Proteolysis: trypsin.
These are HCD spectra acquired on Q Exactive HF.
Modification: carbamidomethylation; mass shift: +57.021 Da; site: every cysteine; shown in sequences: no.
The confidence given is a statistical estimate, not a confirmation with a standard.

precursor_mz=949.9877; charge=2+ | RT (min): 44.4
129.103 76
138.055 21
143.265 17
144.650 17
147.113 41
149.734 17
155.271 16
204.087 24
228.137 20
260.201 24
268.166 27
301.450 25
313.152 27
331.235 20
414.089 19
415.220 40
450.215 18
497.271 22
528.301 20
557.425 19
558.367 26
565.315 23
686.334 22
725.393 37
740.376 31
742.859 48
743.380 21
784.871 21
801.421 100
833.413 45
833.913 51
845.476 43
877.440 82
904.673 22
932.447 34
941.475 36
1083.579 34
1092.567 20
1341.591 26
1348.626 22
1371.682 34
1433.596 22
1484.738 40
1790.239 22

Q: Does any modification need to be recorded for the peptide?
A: No modifications to list.

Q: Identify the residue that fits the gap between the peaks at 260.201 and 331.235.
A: A residue mass of 71.037, that of alanine (A), matches the observed gap of 71.034.

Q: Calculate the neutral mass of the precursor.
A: Result 1897.961 Da; calc: (m/z − 1.00728) × 2.

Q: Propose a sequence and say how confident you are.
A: ATIELCQTHATDINALK - 99%

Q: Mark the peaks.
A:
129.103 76 y1-18
138.055 21 unknown
143.265 17 unknown
144.650 17 unknown
147.113 41 y1
149.734 17 unknown
155.271 16 unknown
204.087 24 unknown
228.137 20 unknown
260.201 24 y2
268.166 27 b3-18
301.450 25 unknown
313.152 27 unknown
331.235 20 y3
414.089 19 unknown
415.220 40 b4
450.215 18 unknown
497.271 22 unknown
528.301 20 b5
557.425 19 unknown
558.367 26 y5
565.315 23 unknown
686.334 22 y12^2
725.393 37 unknown
740.376 31 unknown
742.859 48 unknown
743.380 21 unknown
784.871 21 b14^2
801.421 100 unknown
833.413 45 unknown
833.913 51 unknown
845.476 43 y8
877.440 82 unknown
904.673 22 unknown
932.447 34 unknown
941.475 36 parent-17^2
1083.579 34 y10
1092.567 20 unknown
1341.591 26 b12
1348.626 22 unknown
1371.682 34 y12
1433.596 22 unknown
1484.738 40 y13
1790.239 22 unknown

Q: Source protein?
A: Exportin-2 (cse1l, Q7SZC2), residues 190 to 206.